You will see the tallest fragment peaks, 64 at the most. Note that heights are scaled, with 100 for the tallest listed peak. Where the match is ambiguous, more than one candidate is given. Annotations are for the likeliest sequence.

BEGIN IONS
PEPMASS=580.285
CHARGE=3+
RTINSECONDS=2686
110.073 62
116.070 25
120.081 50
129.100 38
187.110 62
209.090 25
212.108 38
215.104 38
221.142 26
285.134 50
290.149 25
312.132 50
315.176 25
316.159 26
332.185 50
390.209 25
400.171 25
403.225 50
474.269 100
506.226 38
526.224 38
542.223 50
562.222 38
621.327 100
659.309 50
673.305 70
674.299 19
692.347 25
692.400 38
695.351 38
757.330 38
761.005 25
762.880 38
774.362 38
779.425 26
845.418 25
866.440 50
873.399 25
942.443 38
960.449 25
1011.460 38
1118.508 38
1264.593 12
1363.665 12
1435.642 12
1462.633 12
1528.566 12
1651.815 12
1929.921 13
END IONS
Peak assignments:
ion	m/z
y4	403.23
y5	474.27
y6	621.33
y8(2+)	390.21
y9	866.44
y15(2+)	762.88
b2	215.10
b5	526.22
b6	673.31
b8	873.40
b9	960.45
b11	1118.51
b9-18	942.44
a2	187.11
a8	845.42
int(HF)	285.13
int(AFA)	290.15
int(SSH)	312.13
imm H	110.07
imm F	120.08
Peptide candidates:
#1 DVSSHFTVSSAFAAANK [0.99]
Share of listed intensity explained: 54%

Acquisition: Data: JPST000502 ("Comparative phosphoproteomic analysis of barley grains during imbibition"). Experimental condition: organism: Hordeum vulgare; strain: Golden Promise; material: embryo; extract: phosphopeptide enrichment (HAMMOC, titania). The sample was digested using trypsin. The spectra were recorded on TripleTOF 5600.